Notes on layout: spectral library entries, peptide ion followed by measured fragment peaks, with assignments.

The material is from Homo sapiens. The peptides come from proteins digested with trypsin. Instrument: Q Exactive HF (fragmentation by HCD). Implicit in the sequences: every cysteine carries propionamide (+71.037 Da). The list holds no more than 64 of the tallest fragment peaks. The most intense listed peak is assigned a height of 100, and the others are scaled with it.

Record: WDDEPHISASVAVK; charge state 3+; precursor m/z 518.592
159.0916 [100] [immonium W]; 170.0601 [99]
147.1128 [86] [y1]; 129.1024 [82] [y1-H2O]
120.0810 [81]; 110.0717 [66] [immonium H]
661.3865 [57] [y7]; 130.0863 [55] [y1-NH3]
504.7954 [52] [y10(2+)]; 774.4727 [35] [y8]
175.1190 [34]; 136.0757 [32]
235.1192 [32]; 132.0809 [29]
590.8069 [28]; 258.1451 [27] [internal ASV]
130.0655 [27]; 684.3417 [26] [y13(2+)]
317.2179 [25] [y3]; 456.2723 [25] [y9(2+)]
285.0865 [24]; 173.1281 [19]
201.1239 [19]; 246.1806 [18] [y2]
382.1446 [18]; 143.1181 [17]
368.1406 [14]; 792.4161 [14]
594.2133 [14]; 199.1799 [14]
509.2488 [13]; 1122.4951 [13]
512.9144 [13] [prec-NH3(3+)]; 721.3774 [12]
157.1335 [12]; 400.1138 [12]
626.8265 [12] [y12(2+)]; 260.1973 [11]
911.5294 [11] [y9]; 369.2245 [11]
835.4329 [10]; 560.3041 [10] [y11-H2O(2+)]
613.2988 [10]; 561.2325 [10]
244.1648 [10]; 197.1276 [10]
775.4651 [10]; 158.0920 [10]
171.1127 [9]; 299.0616 [9]
750.3638 [9]; 207.1232 [9]
764.3995 [9]; 344.2373 [9]
229.1182 [9]; 187.0867 [9]
1121.4476 [9]; 177.1014 [9]
582.2968 [8]; 763.2683 [8]
215.1374 [8]; 227.1748 [8]
763.4170 [8]; 1008.5804 [8] [y10]
Chance of being right: 0.99

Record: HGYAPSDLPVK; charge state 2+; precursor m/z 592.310
136.0757 [100] [immonium Y]; 110.0715 [96] [immonium H]
86.0969 [74] [immonium L/I]; 129.1024 [42] [y1-H2O]
147.1127 [37] [y1]; 84.0813 [32] [immonium K-NH3]
343.2349 [29] [y3]; 195.0883 [28] [b2]
102.0554 [28]; 841.3826 [25] [b8]
728.2972 [24] [b7]; 84.0449 [22]
249.1599 [22]; 456.3188 [21] [y4]
468.2479 [19]; 729.3118 [19]
1046.5474 [17] [y10]; 305.1815 [16]
479.2620 [15]; 130.0866 [15] [y1-NH3]
175.1190 [14]; 429.1881 [14] [b4]
752.3981 [14]; 120.0810 [14]
755.4323 [14] [y7]; 378.1982 [13]
358.1508 [13] [b3]; 933.4864 [12]
251.1505 [12]; 223.1560 [12]
101.0714 [11]; 340.1405 [11] [b3-H2O]
989.5331 [10] [y9]; 291.1670 [10]
87.0557 [9]; 774.8530 [9]
392.1840 [9]; 237.1347 [8]
272.1718 [8]; 583.3154 [8]
169.1339 [7] [internal PV-CO]; 249.0983 [7]
267.1095 [7]; 581.3344 [7]
826.4603 [7] [y8]; 199.1793 [6]
204.1339 [6]; 813.3793 [6]
303.4042 [6]; 934.4661 [6]
432.6957 [6]; 248.1595 [6]
477.2640 [6]; 892.3777 [6]
201.1225 [6]; 129.0652 [5]
197.1273 [5] [internal PV]; 350.2181 [5]
756.4266 [5]; 170.0595 [5]
980.4658 [5]; 627.3147 [5]
306.1201 [5]; 692.3074 [5]
Chance of being right: 0.99

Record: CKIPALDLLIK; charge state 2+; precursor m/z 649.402
882.5663 [100] [y8]; 416.2325 [68] [b3]
303.1485 [44] [b2]; 120.0810 [37]
129.1024 [35] [y1-H2O]; 183.1129 [26]
995.6548 [25] [y9]; 623.3762 [25] [internal PALDLL]
136.0757 [23]; 286.1221 [20] [b2-NH3]
175.1192 [19]; 147.1128 [18] [y1]
852.4752 [15]; 147.0587 [15] [a1]
110.0715 [13]; 736.4645 [13]
510.2940 [12] [internal PALDL]; 536.2744 [12]
201.1234 [12] [internal LD-CO]; 573.3272 [11]
270.1814 [11]; 397.2081 [10] [internal PALD]
143.1177 [10]; 130.0867 [9] [y1-NH3]
101.0712 [9]; 104.0168 [9]
343.1616 [9]; 851.4789 [9]
260.1969 [9] [y2]; 228.1346 [8]
516.2916 [8]; 102.0552 [8]
925.5116 [8] [b8]; 183.1494 [7] [internal IP-CO]
200.1392 [7]; 227.1750 [7] [internal LL]
931.5016 [7]; 744.8716 [7]
486.3647 [7] [y4]; 173.1291 [7]
398.2198 [7] [b3-H2O]; 673.2982 [6]
332.1972 [6]; 185.1283 [6] [internal AL]
229.1184 [6] [internal LD]; 199.1805 [6] [internal LL-CO]
211.1439 [6] [internal IP]; 104.0532 [6]
631.3358 [6]; 159.0920 [6]
521.2728 [6]; 157.1335 [5] [internal AL-CO]
1059.5603 [5]; 671.2984 [5]
1038.5967 [5] [b9]; 363.1883 [5]
803.4354 [5]; 241.1551 [5]
944.4615 [5]; 943.4421 [5]
359.2416 [5]; 812.4325 [5] [b7]
858.9351 [4]; 211.1076 [4]
Chance of being right: 0.99

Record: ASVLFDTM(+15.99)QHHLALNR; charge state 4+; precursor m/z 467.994
751.3988 [100]; 660.3588 [77]
823.4260 [73]; 749.8652 [71] [y12(2+)]
822.4403 [59]; 676.3323 [58] [y11(2+)]
249.1603 [49]; 159.1127 [49]
136.0760 [45]; 157.1338 [44]
175.1193 [43] [y1]; 717.8670 [43] [y12-CH4SO(2+)]
644.3305 [42] [y11-CH4SO(2+)]; 723.4286 [42] [y6]
233.1658 [41]; 185.1650 [41]
129.1028 [38]; 438.6779 [36]
473.2862 [36] [y4]; 131.0818 [32] [a2]
618.8180 [31] [y10(2+)]; 500.2545 [30]
860.4855 [29] [y7]; 185.1284 [28]
628.3142 [27]; 586.3699 [27] [y5]
159.0769 [26] [b2]; 147.1135 [26]
240.1348 [23] [b3-H2O]; 586.8211 [23] [y10-CH4SO(2+)]
130.0864 [22]; 806.4067 [21] [y13(2+)]
474.2824 [21]; 187.1078 [20]
587.3152 [19]; 213.1600 [17]
205.4669 [17]; 821.3804 [17]
244.1653 [17]; 575.3003 [17]
568.2933 [15] [y9(2+)]; 692.3957 [15]
288.2033 [15]; 215.1393 [14]
709.3567 [14]; 741.3646 [14]
703.3869 [14]; 667.3206 [13] [y11-H2O(2+)]
430.7444 [13] [y7(2+)]; 218.1503 [13]
545.3275 [13]; 740.8543 [13] [y12-H2O(2+)]
774.4079 [13] [y13-CH4SO(2+)]; 475.2759 [13]
263.1031 [11]; 141.1021 [11]
988.5452 [11] [y8]; 536.2979 [11] [y9-CH4SO(2+)]
446.7119 [11]; 289.1623 [11] [y2]
500.5812 [11]; 261.1593 [11]
402.2461 [11] [y3]; 486.2657 [10] [y8-NH3(2+)]
Chance of being right: 0.99

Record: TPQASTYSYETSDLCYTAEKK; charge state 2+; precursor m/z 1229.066
1708.7811 [100] [y14]; 1165.5984 [88]
1164.5692 [67]; 1871.8458 [61] [y15]
2059.9204 [60] [y17]; 1621.7444 [54] [y13]
1458.6813 [51] [y12]; 1329.6367 [49] [y11]
1220.0610 [41] [prec-H2O(2+)]; 1972.8994 [39] [y16]
1026.5281 [39] [y8]; 398.2037 [38] [b4]
1211.5562 [37] [y10-NH3]; 2130.9653 [34] [y18]
1178.5430 [33] [y20(2+)]; 1872.8246 [32]
913.4474 [29] [y7]; 739.4000 [26] [y6]
576.3351 [26] [y5]; 568.2749 [25] [b6-H2O]
485.2363 [21] [b5]; 297.1564 [21] [internal PQA]
226.1186 [21] [internal PQ]; 731.3359 [20] [b7-H2O]
1210.5724 [19] [y10-H2O]; 1141.5497 [18] [y9]
275.2083 [18] [y2]; 475.2888 [17] [y4]
1130.5787 [15]; 467.2240 [14] [b5-H2O]
1207.0497 [14]; 327.1668 [14] [b3]
1130.0184 [13] [y19(2+)]; 171.1127 [12] [a2]
818.3672 [11] [b8-H2O]; 1128.4998 [11] [b10]
1207.5321 [11]; 1431.5985 [11] [b13]
713.3205 [11]; 2259.0198 [11] [y19]
836.3745 [10] [b8]; 749.3399 [10] [b7]
2241.9790 [10] [y19-NH3]; 1544.6777 [10] [b14]
1113.5690 [9]; 550.2565 [9]
1065.9723 [9] [y18(2+)]; 1690.7568 [9] [y14-H2O]
404.2499 [9] [y3]; 175.1185 [9]
309.1554 [9] [b3-H2O]; 449.2124 [9]
1110.4727 [8] [b10-H2O]; 721.3550 [8] [a7]
2041.8992 [8] [y17-H2O]; 1120.9852 [8]
1176.5260 [8]; 586.2774 [7] [b6]
1193.5355 [7]; 1197.0673 [7]
981.4293 [7] [b9-H2O]; 1030.4604 [7] [y17(2+)]
1142.5359 [7]; 1024.5299 [7]
Chance of being right: 0.99